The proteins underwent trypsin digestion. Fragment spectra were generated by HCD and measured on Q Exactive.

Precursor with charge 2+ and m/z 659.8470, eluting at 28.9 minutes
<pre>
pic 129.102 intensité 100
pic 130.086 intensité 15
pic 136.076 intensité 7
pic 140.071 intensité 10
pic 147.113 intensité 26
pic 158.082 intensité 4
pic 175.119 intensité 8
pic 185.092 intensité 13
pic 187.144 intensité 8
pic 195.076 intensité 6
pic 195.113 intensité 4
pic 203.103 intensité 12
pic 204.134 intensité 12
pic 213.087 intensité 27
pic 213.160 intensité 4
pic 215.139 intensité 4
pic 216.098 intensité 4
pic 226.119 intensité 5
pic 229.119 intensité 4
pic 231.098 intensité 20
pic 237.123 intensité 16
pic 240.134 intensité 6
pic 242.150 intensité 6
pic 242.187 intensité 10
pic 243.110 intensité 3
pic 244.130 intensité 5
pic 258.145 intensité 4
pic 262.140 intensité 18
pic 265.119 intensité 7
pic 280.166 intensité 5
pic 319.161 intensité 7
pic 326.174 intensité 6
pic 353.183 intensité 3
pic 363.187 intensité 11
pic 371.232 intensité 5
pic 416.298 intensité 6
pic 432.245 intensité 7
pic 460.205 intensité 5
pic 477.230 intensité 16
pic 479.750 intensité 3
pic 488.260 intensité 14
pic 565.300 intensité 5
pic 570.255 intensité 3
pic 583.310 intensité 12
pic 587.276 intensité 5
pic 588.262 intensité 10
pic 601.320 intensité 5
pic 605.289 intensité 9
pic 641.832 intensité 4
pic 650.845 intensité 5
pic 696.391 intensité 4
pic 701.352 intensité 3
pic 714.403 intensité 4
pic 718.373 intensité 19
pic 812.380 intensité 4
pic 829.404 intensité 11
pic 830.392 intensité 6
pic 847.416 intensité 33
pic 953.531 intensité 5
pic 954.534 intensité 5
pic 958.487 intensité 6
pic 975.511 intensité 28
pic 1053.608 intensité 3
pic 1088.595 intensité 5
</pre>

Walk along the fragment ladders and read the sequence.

Given a precursor m/z of 659.8470 and a charge of 2+, the neutral mass equals 1317.679 Da.

From a start of water plus a proton (19.018), the y ions read from the C-terminal end:
y1 147.113: +128.095 = K
y2 262.140: +115.027 = D
y3 363.187: +101.047 = T
y4 477.230: +114.043 = N
y5 605.289: +128.059 = Q
y6 718.373: +113.084 = L/I
y7 847.416: +129.043 = E
y8 975.511: +128.095 = K
y9 1088.595: +113.084 = L/I
Beyond the last y ion, up to the whole peptide (MH+): 230.09 = possibly E + T, or M + V (order not shown)

b ions read from the N-terminal end; the starting point is a proton (1.007):
b2 231.098: +230.091 = possibly E + T, or M + V (order not shown)
b? 601.320: +370.222 = residues left unassigned
b? 714.403: +113.083 = L/I

That gives [gap 230.091]LKELQNTDK; these steps do not settle the rest. L = Leu or Ile.

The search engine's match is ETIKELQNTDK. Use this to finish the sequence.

ET weighs 230.090, for the gap of 230.091.
Calculated mass 1317.678 Da; observed 1317.679 Da.

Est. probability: 99%
Annotation:
129.10 y1-H2O+
847.42 y7+
975.51 y8+
213.09 b2-H2O+
147.11 y1+
231.10 b2+
718.37 y6+
262.14 y2+
477.23 y4+
130.09 y1-NH3+
488.26 y8++
583.31 b5-H2O+
203.10 a2+
829.40 y7-H2O+
363.19 y3+
588.26 y5-NH3+
242.19 internal-IK
605.29 y5+
187.14 internal-TI-CO
242.15 internal-LQ
240.13 internal-KE-H2O
958.49 y8-NH3+
830.39 y7-NH3+
326.17 b3-H2O+
1088.60 y9+
460.21 y4-NH3+
244.13 y2-H2O+
587.28 y5-H2O+
650.85 precursor-H2O++
371.23 internal-IKE
601.32 b5+
216.10 internal-NT
696.39 b6-H2O+
714.40 b6+
258.15 internal-KE
215.14 internal-TI
701.35 y6-NH3+
479.75 y8-NH3++
243.11 internal-QN